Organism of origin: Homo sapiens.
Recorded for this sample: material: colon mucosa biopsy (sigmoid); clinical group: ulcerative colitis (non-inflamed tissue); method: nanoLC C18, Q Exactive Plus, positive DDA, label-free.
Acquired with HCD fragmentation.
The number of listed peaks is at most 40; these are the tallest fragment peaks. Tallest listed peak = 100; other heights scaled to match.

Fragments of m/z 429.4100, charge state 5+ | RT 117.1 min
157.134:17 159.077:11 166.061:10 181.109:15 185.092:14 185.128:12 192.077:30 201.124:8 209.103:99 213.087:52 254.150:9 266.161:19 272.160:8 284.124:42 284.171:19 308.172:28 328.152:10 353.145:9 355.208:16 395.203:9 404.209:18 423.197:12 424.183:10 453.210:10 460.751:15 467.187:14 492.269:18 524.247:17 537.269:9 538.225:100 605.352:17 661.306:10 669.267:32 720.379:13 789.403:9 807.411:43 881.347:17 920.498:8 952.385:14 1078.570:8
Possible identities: {"AHVDDMPN(deam)ALSALSDLHAHK": "99%"}
PTMs: deamidation on N8
Error: -1.3 ppm
Intensity explained: 87%
Source protein: Hemoglobin subunit alpha (HBA1, P69905)
Residues: 72-91
Protein's organism: Homo sapiens
Peak labels: y2 (284.171), y3 (355.208), y4 (492.269), y5 (605.352), y6 (720.379), y7 (807.411), y7^2 (404.209), y8 (920.498), y8^2 (460.751), y10 (1078.570), b2 (209.103), b3 (308.172), b4 (423.197), b5 (538.225), b6 (669.267), b8 (881.347), b9 (952.385), y2-H2O (266.161), y7-H2O (789.403), y7-H2O^2 (395.203), a2 (181.109), int AL-CO (157.134), int SA (159.077), int PN(deam)-CO (185.092), int AL (185.128), int LS (201.124), int PN(deam) (213.087), int ALS-H2O (254.150), int ALS (272.160), int PN(deam)A (284.124), int SDLH (453.210), int HVDD (467.187)